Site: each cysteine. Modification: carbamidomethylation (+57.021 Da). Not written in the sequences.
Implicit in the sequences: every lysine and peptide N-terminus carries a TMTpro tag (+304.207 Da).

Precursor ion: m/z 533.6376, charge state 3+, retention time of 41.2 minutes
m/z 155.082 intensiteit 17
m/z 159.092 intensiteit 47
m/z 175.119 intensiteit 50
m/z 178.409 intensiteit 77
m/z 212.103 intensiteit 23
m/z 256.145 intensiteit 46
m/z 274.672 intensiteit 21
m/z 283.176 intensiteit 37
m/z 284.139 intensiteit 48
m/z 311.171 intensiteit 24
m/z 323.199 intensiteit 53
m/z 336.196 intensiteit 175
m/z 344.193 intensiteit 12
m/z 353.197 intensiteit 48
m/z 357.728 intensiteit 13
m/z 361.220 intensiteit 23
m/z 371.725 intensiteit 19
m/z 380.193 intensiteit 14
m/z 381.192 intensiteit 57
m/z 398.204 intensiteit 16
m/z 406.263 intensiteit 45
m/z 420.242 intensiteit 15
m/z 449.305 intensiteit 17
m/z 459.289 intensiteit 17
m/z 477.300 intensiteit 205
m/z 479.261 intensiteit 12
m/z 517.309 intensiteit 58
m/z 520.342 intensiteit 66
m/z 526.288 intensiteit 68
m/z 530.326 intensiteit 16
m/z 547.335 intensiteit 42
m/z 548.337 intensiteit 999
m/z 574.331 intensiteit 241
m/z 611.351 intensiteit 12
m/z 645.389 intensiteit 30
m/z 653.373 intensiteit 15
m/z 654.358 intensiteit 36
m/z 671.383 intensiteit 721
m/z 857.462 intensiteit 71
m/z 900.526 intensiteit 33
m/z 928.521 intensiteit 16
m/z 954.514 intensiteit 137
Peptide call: TAAPPWPGGVSVR 99%
Formula: C67[13C]7H116N18[15N]2O19
Monoisotopic mass: 1597.8901 Da
Precursor mass error: +0.5 ppm
Bond coverage: 10 of 12
Observed mass: 1597.891 Da
Order not shown by the fragments: G9-V10, S11-V12
Marked peaks:
y1+ 175.119
y3+ 361.220
y5+ 517.309
y6+ 574.331
y7+ 671.383
y7++ 336.196
y8+ 857.462
y9+ 954.514
y10++ 526.288
b1+ 406.263
b2+ 477.300
b3+ 548.337
b4+ 645.389
b6+ 928.521
y3-NH3+ 344.193
y7-H2O+ 653.373
y7-NH3+ 654.358
b2-H2O+ 459.289
b3-H2O+ 530.326
a2+ 449.305
a3+ 520.342
a6+ 900.526
internal PG 155.082
internal PGG 212.103
internal PW-CO 256.145
internal PW 284.139
internal PGGV 311.171
internal PPW 381.192
internal PGGVS 398.204
W immonium 159.092

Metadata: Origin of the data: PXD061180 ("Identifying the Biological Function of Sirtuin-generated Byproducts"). Origin (species): Homo sapiens. Recorded for this sample: strain: HCT116; material: cell lysate; extract: soluble fraction after 48-58 °C heat gradient; multiplexed treatments: water control, O-acetyl-ADP-ribose, ADP-ribose, nicotinamide, NAD, AMP (1 mM each). Digestion was done with trypsin. The fragmentation method was HCD, and the measurements were made on Orbitrap Fusion Lumos.